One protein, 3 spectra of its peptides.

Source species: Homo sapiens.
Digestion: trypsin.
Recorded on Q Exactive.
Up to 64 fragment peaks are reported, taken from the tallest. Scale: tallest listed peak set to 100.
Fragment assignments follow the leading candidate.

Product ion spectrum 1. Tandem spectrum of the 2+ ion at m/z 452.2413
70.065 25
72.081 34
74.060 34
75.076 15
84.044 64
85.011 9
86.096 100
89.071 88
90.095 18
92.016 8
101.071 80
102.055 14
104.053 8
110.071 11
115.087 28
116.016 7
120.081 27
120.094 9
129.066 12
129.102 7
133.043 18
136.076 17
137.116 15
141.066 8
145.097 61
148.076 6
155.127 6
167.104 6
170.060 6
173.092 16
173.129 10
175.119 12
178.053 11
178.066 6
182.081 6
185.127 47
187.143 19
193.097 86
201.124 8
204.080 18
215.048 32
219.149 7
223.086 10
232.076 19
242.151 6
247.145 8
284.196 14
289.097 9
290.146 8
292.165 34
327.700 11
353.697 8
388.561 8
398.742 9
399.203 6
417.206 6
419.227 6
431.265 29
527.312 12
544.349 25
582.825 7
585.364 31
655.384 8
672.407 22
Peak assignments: 185.127 -> y1 | 284.196 -> y2 | 431.265 -> y3 | 544.349 -> y4 | 672.407 -> y5 | 232.076 -> b2 | 655.384 -> y5-NH3 | 204.080 -> a2 | 72.081 -> imm(V) | 84.044 -> imm(Q-NH3) | 86.096 -> imm(L/I) | 101.071 -> imm(Q) | 120.081 -> imm(F) | 133.043 -> imm(C(cam))
ID: AC[Carbamidomethyl]QIFVR[Label:13C(6)15N(4)], very high, 99%

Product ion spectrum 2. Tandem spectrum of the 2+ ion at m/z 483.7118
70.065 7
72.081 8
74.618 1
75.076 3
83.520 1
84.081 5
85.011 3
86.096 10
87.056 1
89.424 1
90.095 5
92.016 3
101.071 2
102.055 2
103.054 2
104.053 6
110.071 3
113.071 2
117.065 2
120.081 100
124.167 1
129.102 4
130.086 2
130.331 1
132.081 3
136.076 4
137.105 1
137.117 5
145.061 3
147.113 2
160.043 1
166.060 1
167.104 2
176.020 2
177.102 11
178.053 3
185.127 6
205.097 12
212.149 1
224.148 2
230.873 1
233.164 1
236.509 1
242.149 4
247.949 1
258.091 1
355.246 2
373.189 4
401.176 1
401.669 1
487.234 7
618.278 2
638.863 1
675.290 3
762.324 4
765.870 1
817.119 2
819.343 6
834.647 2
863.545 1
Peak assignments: 185.127 -> y1 | 242.149 -> y2 | 373.189 -> y3 | 487.234 -> y4 | 618.278 -> y5 | 675.290 -> y6 | 762.324 -> y7 | 819.343 -> y8 | 205.097 -> b2 | 401.176 -> y8-H2O(2+) | 401.669 -> y8-NH3(2+) | 177.102 -> a2 | 117.065 -> internal GS-CO | 145.061 -> internal GS | 87.056 -> imm(N) | 104.053 -> imm(M) | 120.081 -> imm(F)
ID: FGSGMNMGR[Label:13C(6)15N(4)], very high, 99%

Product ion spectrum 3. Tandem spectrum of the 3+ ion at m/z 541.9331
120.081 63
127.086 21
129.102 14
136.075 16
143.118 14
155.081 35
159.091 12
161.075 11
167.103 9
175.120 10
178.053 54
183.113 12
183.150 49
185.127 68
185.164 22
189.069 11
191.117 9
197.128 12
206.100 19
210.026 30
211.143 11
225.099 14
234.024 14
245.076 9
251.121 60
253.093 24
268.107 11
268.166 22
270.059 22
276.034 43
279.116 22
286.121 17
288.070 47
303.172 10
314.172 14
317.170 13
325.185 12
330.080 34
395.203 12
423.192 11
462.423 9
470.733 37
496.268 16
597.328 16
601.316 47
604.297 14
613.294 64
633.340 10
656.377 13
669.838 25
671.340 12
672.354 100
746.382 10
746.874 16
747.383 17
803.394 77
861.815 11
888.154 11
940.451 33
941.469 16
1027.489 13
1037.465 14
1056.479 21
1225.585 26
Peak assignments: 185.127 -> y1 | 314.172 -> y2 | 601.316 -> y5 | 672.354 -> y6 | 803.394 -> y7 | 940.451 -> y8 | 470.733 -> y8(2+) | 1225.585 -> y11 | 613.294 -> y11(2+) | 669.838 -> y12(2+) | 746.874 -> y14(2+) | 189.069 -> b2 | 286.121 -> b3 | 496.268 -> y4-H2O | 1037.465 -> y9-H2O | 604.297 -> y11-H2O(2+) | 268.107 -> b3-H2O | 161.075 -> a2 | 268.166 -> internal GPL | 325.185 -> internal GPLG | 747.383 -> y14(2+) isotope
ID: MGPLGLDHMASSIER[Label:13C(6)15N(4)], very high, 99%

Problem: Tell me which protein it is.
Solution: Heterogeneous nuclear ribonucleoprotein M (HNRNPM, P52272).

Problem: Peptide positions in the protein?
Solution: FGSGMNMGR (363-371), MGPLGLDHMASSIER (457-471), ACQIFVR (652-658).

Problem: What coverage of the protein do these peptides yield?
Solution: 4% coverage, from 31 of 730 residues.